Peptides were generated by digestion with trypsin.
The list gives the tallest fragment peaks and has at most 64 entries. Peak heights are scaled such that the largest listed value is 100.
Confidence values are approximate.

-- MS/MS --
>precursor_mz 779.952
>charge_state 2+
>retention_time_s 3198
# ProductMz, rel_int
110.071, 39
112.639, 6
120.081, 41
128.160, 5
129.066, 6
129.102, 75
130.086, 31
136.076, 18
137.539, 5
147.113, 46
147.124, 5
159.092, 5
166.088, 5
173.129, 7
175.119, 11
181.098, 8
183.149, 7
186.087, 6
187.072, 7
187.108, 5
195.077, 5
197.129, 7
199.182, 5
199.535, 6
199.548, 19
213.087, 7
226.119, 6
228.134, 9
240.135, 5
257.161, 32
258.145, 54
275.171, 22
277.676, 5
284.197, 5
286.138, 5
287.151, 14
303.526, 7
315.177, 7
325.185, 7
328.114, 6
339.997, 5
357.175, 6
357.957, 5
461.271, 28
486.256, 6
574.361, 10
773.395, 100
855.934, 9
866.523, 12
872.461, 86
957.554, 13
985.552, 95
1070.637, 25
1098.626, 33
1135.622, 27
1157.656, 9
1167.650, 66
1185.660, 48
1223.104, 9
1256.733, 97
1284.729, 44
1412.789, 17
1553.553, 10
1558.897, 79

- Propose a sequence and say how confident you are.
  FRVPTGDVLLSVQK
Match confidence: 0.99
Runners-up: none in contention

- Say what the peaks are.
  imm F (120.081) | y1-H2O (129.102) | y1-NH3 (130.086) | y1 (147.113) | int SV (187.108) | int VP (197.129) | int VQ (228.134) | y2-H2O (257.161) | y2-NH3 (258.145) | y2 (275.171) | b2-NH3 (287.151) | y4 (461.271) | y5 (574.361) | b7 (773.395) | b8 (872.461) | a9 (957.554) | b9 (985.552) | a10 (1070.637) | b10 (1098.626) | b11-H2O (1167.650) | b11 (1185.660) | a12 (1256.733) | b12 (1284.729) | b13 (1412.789) | precursor (1558.897)

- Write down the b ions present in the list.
  b7, b8, b9, b10, b11, b12 and b13.

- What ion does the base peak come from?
  What appears at m/z 773.395 is b7, namely the first 7 residues (FRVPTGD), charge 1+.

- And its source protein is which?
  Glucosidase II subunit alpha (G4M039), residues 101 to 114.